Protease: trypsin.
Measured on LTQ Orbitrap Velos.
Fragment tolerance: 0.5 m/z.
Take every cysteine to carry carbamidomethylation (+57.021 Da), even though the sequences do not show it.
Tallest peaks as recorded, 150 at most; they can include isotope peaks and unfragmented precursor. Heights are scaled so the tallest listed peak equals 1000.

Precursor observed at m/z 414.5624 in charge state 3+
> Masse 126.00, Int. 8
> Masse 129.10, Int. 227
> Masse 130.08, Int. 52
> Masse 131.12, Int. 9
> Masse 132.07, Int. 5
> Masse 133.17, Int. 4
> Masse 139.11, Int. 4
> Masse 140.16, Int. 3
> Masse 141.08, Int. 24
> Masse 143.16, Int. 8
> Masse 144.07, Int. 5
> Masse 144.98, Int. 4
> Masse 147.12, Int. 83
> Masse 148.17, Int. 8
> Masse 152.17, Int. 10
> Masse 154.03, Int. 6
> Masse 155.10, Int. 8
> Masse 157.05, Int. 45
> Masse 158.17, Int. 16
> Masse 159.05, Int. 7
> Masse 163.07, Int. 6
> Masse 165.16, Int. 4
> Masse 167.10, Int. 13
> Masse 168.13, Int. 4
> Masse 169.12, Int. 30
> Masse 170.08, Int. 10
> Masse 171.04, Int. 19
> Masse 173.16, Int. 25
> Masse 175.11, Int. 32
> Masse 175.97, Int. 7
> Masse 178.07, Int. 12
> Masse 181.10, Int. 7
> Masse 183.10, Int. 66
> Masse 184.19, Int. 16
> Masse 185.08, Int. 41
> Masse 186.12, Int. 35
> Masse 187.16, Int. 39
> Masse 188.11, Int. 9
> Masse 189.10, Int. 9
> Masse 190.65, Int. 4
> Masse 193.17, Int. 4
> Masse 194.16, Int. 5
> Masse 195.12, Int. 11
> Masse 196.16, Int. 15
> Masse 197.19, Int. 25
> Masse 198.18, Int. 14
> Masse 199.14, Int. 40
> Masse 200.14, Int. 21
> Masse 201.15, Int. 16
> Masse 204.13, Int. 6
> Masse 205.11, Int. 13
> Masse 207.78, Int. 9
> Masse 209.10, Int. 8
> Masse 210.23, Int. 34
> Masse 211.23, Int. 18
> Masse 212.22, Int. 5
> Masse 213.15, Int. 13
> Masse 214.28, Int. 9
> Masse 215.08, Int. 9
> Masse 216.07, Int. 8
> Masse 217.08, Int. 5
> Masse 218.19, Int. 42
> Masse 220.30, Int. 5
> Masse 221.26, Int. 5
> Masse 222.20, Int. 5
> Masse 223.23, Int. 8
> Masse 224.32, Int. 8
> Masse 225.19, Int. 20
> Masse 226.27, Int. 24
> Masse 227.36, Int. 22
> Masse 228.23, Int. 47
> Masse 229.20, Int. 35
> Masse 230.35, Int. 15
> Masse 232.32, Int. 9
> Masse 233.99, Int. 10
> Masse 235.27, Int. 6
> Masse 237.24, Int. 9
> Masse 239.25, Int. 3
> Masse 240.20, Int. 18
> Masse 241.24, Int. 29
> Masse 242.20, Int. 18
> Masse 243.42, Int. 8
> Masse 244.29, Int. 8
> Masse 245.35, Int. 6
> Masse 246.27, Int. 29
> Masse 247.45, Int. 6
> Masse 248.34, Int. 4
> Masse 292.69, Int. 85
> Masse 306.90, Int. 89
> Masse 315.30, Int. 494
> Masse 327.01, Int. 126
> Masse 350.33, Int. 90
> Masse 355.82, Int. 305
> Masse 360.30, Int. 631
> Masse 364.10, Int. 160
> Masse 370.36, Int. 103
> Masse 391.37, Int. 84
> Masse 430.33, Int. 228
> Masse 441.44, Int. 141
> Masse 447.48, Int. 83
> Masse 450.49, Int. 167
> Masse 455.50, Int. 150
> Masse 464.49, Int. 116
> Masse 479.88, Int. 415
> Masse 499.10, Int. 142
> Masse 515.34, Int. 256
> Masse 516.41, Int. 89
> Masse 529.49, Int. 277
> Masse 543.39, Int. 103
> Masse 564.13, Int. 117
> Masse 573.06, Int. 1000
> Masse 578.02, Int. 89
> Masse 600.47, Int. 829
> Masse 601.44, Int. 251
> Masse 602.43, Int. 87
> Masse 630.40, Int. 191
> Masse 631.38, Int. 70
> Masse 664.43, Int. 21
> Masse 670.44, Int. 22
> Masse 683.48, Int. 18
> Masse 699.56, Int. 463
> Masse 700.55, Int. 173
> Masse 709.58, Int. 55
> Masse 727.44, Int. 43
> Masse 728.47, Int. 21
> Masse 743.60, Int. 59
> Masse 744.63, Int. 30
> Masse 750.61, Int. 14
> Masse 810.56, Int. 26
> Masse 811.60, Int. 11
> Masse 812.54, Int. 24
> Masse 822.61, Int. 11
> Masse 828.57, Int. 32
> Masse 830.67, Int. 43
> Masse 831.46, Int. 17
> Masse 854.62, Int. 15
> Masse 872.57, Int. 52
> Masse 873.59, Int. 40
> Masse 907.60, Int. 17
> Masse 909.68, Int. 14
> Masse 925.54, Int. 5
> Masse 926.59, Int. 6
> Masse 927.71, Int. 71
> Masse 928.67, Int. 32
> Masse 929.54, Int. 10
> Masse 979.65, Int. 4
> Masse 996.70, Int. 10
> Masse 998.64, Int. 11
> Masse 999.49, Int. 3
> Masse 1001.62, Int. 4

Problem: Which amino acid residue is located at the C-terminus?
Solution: Lysine, i.e. K.

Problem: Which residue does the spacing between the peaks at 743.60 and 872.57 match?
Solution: With a residue mass of 129.04, glutamate (E) matches the gap of 128.97.

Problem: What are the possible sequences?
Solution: PSGKELDTVPAK
P(correct): 0.99
Lower-ranked matches: none

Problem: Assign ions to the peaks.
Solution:
- y11²⁺, 573.06
- y3, 315.30
- y10²⁺, 529.49
- y5, 515.34
- y1-H2O, 129.10
- y6, 630.40
- b7²⁺ or y7-NH3²⁺, 364.10
- b9-H2O²⁺, 455.50
- b5, 499.10
- b9²⁺, 464.49
- b4, 370.36
- y5 13C, 516.41
- b6²⁺ or y6-H2O²⁺, 306.90
- y1, 147.12
- b9, 927.71
- y6 13C, 631.38
- y7, 743.60
- y8, 872.57
- a2, 157.05
- b7, 727.44
- y2, 218.19
- b2, 185.08
- b8, 828.57
- b9 13C, 928.67
- y7 13C, 744.63
- b7 13C, 728.47

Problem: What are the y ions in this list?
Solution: y1, y2, y3, y5, y6, y7, y8, y10 and y11.

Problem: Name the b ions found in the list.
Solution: b2, b4, b5, b7, b8 and b9.